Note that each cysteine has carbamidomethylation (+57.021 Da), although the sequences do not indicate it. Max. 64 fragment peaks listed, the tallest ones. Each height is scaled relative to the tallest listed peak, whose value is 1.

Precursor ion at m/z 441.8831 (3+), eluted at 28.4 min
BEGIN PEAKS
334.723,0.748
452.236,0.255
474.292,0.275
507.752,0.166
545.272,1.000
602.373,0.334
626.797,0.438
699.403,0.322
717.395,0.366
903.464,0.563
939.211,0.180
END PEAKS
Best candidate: AYGEDADKWIR - secure, 99%
Molecular formula: C59H86N16O19 | Calculated mass: 1322.6255 Da | Precursor mass error: +1.5 ppm | Observed mass: 1322.627 Da | Stretches of unproven order: G3-E4, D5-A6, K8-R11
Peaks accounted for: 452.236 = y7 2+, 507.752 = y8-H2O 2+, 545.272 = y9 2+, 602.373 = y4, 626.797 = y10 2+, 717.395 = y5, 903.464 = y7

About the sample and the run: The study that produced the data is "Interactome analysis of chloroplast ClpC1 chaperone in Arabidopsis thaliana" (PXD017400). The sample material stems from Arabidopsis thaliana. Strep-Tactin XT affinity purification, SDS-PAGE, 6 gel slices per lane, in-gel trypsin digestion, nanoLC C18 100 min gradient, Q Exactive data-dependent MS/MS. Recorded for this sample: material: rosette leaf, StrepTactin affinity eluate. For digestion, trypsin was used. The instrument was Q Exactive.